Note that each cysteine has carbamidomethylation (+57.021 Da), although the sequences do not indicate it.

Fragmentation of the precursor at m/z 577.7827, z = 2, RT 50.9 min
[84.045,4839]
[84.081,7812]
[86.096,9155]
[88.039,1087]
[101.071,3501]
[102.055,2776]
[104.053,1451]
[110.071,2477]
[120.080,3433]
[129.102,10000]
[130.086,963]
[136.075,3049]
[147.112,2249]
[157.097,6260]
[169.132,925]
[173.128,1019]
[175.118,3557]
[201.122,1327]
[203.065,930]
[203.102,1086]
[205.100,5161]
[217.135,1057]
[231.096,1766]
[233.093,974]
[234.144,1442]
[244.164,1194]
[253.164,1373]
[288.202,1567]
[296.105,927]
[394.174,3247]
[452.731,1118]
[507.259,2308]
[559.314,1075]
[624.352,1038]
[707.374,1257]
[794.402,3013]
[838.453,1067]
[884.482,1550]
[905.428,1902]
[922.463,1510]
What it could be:
#1 TMQSSLLCSK | 99%
Intensity explained: 60%
Backbone bonds with an ion: 7 of 9
Source protein: PPP1R3 (MEDL_40199, A0A8S3TDC3)
Position in protein: 175-184
Species: Mytilus edulis
Neutral mass: 1153.551 Da
Order not shown by the fragments: T1-M2, S5-L6
Interpreted peaks:
- y1, 147.112
- y2, 234.144
- y3, 394.174
- y4, 507.259
- y6, 707.374
- y7, 794.402
- y8, 922.463
- b2, 233.093
- y1-H2O, 129.102
- y1-NH3, 130.086
- y8-NH3, 905.428
- y8-H2O^2, 452.731
- a2, 205.100
- immonium Q-NH3, 84.045
- immonium K-NH3, 84.081
- immonium L/I, 86.096
- immonium Q, 101.071
- immonium M, 104.053

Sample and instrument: Taxon: Mytilus edulis. The sample: material: digestive gland mitochondria; extract: phosphoprotein enrichment; treatment: hypoxia-reoxygenation (10 min anoxia, 15 min reoxygenation). Cleavage enzyme: trypsin. The experiment used Q Exactive as its mass spectrometer.